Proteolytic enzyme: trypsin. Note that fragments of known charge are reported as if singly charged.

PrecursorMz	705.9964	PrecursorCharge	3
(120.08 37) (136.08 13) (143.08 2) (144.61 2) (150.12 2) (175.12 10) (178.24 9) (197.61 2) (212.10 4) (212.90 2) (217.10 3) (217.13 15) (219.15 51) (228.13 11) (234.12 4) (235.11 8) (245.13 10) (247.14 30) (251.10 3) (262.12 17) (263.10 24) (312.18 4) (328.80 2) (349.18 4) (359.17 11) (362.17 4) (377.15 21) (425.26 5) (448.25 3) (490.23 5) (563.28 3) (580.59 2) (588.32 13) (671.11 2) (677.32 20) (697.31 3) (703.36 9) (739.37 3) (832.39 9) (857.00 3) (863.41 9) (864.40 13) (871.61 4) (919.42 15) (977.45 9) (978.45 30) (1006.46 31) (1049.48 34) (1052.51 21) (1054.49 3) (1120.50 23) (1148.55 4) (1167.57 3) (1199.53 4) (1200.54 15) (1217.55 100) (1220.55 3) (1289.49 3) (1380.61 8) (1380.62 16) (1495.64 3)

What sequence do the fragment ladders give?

The precursor m/z of 705.9964 at charge 3+ translates to a neutral mass of 2114.967 Da.

y series, C-terminal residue first, counted from water plus a proton (19.018):
y1 175.12: +156.10 = R
y2 312.18: +137.06 = H
y3 425.26: +113.08 = L/I
y4 588.32: +163.06 = Y
y5 703.36: +115.04 = D
y6 832.39: +129.03 = E
y7 919.42: +87.03 = S
y8 1006.46: +87.04 = S
y9 1120.50: +114.04 = N
y10 1217.55: +97.05 = P
y11 1380.62: +163.07 = Y
y12 1495.64: +115.02 = D
From the end of the y ladder to the whole peptide (MH+): 620.33 = unidentified residues

These steps get as far as [620.33]DYPNSSEDYLHR, leaving the gaps open. L is written for L/I.

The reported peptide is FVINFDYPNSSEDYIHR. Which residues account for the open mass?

- FVINF: calculated 620.332, observed 620.33
Its calculated mass is 2114.970 Da, and the precursor gives 2114.967.

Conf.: 99%
Matched peaks:
- imm. F, 120.08
- imm. Y, 136.08
- y1, 175.12
- int(PN), 212.10
- a2, 219.15
- int(IN), 228.13
- int(NF-CO), 234.12
- int(FD-CO), 235.11
- b2, 247.14
- int(NF), 262.12
- int(FD), 263.10
- y2, 312.18
- int(NFD), 377.15
- y3, 425.26
- int(INFD), 490.23
- y4, 588.32
- y5, 703.36
- y6, 832.39
- y7, 919.42
- y8, 1006.46
- y9, 1120.50
- y10-NH3, 1200.54
- y10, 1217.55
- y11, 1380.62
- y12, 1495.64